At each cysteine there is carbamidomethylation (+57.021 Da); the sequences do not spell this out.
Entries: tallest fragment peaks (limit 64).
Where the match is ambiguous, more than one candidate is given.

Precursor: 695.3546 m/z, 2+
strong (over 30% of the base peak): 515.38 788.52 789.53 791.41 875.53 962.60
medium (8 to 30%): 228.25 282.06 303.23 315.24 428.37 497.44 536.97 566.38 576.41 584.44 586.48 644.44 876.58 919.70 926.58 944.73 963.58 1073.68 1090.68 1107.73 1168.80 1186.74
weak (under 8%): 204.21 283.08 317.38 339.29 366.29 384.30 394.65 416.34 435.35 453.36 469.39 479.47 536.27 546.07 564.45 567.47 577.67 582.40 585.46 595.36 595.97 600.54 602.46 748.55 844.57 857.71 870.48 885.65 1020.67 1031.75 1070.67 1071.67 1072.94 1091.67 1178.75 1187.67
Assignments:
mz,ion
204.21,y2 +GK
303.23,y3 +V
416.34,y4 +I
576.41,y5 +C
788.52,y7 +PD
875.53,y8 +S
962.60,y9 +S
1090.68,y10 +Q
546.07,y10 2+
595.36,y11 2+ +V
428.37,b4
515.38,b5 +S
602.46,b6 +S
1186.74,b11
1073.68,y10-NH3
536.97,y10-H2O 2+
586.48,y11-H2O 2+
497.44,b5-H2O
584.44,b6-H2O
1070.67,b10-NH3
1168.80,b11-H2O
789.53,y7 13C
876.58,y8 13C
963.58,y9 13C
1091.67,y10 13C
1187.67,b11 13C
Interpretation: LSVQSSPDCIVGK (0.99)
Chemical formula: C58H100N16O21S; Error: -1.7 ppm; Cleavages seen: 9 of 12; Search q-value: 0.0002; Observed mass: 1388.695 Da; Order not shown by the fragments: L1-S2, P7-D8, G12-K13

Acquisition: Organism(s): Ovis aries. The peptides result from digestion with trypsin. Mass spectrometer used: LTQ Orbitrap Velos. Fragment tolerance: 0.5 m/z.